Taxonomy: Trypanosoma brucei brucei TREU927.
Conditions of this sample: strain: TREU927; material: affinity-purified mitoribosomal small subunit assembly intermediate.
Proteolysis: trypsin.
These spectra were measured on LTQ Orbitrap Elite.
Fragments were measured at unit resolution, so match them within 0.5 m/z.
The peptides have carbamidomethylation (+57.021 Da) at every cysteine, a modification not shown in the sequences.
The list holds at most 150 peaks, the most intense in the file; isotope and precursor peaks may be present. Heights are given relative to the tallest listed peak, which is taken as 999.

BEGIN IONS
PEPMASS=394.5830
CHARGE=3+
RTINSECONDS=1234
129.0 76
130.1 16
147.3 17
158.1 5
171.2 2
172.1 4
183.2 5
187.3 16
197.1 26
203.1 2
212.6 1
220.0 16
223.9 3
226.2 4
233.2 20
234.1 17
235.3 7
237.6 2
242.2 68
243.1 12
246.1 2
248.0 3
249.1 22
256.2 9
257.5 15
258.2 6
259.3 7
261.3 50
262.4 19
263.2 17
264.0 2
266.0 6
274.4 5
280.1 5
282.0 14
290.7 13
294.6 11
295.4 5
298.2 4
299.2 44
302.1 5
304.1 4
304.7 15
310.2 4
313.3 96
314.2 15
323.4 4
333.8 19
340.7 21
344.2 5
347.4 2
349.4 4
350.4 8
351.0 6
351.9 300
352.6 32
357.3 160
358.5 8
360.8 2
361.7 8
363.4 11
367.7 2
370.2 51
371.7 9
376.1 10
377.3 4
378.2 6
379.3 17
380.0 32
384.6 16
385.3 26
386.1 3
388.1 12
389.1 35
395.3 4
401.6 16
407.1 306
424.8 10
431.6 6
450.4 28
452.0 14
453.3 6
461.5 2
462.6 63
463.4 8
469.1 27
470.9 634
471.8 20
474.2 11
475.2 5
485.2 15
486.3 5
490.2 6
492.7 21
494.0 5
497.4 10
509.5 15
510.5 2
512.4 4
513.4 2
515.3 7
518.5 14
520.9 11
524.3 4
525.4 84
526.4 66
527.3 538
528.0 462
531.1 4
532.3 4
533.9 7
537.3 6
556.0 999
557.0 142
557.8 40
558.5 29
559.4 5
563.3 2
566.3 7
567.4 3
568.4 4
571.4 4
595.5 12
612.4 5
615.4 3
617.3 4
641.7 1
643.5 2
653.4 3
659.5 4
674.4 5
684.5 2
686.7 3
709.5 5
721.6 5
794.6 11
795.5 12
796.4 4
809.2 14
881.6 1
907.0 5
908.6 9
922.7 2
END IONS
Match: AGIQVRPSLLK, 99%
Mods: none | Chemical formula: C53H96N16O14 | Calculated monoisotopic mass: 1180.7292 Da | Precursor mass error: -1.7 ppm | Explained intensity: 58% | Protein's organism: Trypanosoma brucei
Matched peaks:
b6^2 313.3
y9^3 351.9
y6^2 357.3
b4 370.2
y7^2 407.1
b5 469.1
y8^2 470.9
y9^2 527.3
y10^2 556.0